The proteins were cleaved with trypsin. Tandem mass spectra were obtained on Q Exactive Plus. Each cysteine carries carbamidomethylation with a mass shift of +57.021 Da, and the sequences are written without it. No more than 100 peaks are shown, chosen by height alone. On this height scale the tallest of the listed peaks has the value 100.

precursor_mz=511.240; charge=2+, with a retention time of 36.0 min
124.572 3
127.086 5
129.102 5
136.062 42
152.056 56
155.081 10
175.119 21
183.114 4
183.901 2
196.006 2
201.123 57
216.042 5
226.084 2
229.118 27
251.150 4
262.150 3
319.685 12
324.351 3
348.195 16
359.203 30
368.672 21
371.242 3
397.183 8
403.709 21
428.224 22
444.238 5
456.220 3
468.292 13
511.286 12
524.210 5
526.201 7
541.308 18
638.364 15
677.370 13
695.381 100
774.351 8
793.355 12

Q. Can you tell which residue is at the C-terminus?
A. Arginine (R).

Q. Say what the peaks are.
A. 175.119 = y1; 262.150 = y2; 359.203 = y3; 526.201 = y4; 368.672 = y6^2; 793.355 = y7; 397.183 = y7^2; 229.118 = b2; 428.224 = y4-H3PO4; 541.308 = y5-H3PO4; 638.364 = y6-H3PO4; 319.685 = y6-H3PO4^2; 695.381 = y7-H3PO4; 348.195 = y7-H3PO4^2; 201.123 = a2; 127.086 = GP-CO internal; 155.081 = GP internal

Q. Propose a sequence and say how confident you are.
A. VEGPLS[+79.9663]PSR
Estimated confidence: near certain, 99%
Close rivals: none found

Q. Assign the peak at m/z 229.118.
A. Ion b2 is the peak at m/z 229.118: the first 2 residues (VE), charge 1+.

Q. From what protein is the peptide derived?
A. B-cell CLL/lymphoma 9 protein (BCL9, O00512), residues 682 to 690.